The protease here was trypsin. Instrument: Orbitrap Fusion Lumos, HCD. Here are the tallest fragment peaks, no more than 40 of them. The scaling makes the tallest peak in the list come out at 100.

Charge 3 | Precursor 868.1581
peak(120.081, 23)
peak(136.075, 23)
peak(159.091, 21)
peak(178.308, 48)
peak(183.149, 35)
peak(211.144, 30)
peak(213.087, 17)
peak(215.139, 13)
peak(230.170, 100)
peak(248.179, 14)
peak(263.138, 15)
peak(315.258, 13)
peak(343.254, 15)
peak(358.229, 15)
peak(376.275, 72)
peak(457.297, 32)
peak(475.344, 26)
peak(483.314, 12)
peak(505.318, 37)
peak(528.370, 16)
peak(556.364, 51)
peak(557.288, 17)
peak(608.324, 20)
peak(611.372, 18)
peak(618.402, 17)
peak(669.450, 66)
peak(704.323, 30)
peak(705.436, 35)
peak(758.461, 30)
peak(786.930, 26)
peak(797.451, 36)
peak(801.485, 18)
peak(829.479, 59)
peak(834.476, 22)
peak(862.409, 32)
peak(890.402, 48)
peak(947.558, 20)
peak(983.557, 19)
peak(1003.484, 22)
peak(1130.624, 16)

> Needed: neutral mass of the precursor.
2601.452 Da, from (m/z − 1.00728) × 3.

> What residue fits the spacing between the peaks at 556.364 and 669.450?
The residue mass of leucine or isoleucine (L/I) is 113.084, which matches the gap of 113.086.

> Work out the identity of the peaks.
{"imm(F)": 120.081, "internal PI-CO": 183.149, "internal PI": 211.144, "intact tag": 230.170, "a1": 315.258, "b1": 343.254, "y1": 376.275, "b2": 457.297, "y2": 505.318, "a3": 528.370, "b3": 556.364, "y3": 618.402, "b4": 669.450, "y4": 705.436, "a5": 801.485, "b5": 829.479, "y5": 834.476, "y6": 947.558, "b7": 983.557, "b8": 1130.624}

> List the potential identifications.
(tmt)-LNVIC(cam)PGFVDTPILESIEK(tmt) (99%)